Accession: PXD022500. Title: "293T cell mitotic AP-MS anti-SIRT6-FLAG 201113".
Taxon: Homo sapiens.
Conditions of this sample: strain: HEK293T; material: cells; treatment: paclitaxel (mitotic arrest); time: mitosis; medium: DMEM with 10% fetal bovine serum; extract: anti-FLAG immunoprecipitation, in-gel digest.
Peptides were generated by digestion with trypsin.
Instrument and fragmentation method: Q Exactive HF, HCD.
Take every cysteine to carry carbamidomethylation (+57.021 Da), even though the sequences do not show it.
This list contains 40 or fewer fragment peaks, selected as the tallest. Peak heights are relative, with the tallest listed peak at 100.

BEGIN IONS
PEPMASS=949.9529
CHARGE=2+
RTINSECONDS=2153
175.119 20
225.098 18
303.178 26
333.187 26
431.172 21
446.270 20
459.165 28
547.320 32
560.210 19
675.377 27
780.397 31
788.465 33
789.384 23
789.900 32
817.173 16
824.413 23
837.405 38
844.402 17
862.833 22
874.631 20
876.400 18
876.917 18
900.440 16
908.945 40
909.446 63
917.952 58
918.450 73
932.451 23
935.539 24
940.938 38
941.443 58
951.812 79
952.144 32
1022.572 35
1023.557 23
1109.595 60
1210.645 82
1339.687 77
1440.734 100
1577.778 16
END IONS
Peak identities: y_1 +R (175.119); y_3 +TG (333.187); y_4 +L (446.270); y_5 +T (547.320); y_6 +Q (675.377); y_7 +L (788.465); y_8 +F (935.539); y_9 +S (1022.572); y_10 +S (1109.595); y_11 +T (1210.645); y_12 +E (1339.687); y_13 +T (1440.734); y_14 +H (1577.778); b_4 (459.165); b_5 +T (560.210); y_14-H2O++ (780.397); y_15-NH3++ (824.413); a_4 (431.172); parent-CH4SO++ (917.952); parent-H2O++ (940.938); parent-NH3++ (941.443); int. SH (225.098); parent-CH4SO++ isotope (918.450)
Best candidate: M(+15.99)SSHTETSSFLQTLTGR
Confidence in the match: 0.99
Not ruled out: none in contention
Modified residues: oxidation on M1; Monoisotopic mass: 1897.8840 Da; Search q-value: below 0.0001; Neutral mass: 1897.891 Da; Stretches of unproven order: M1-S3, T15-G16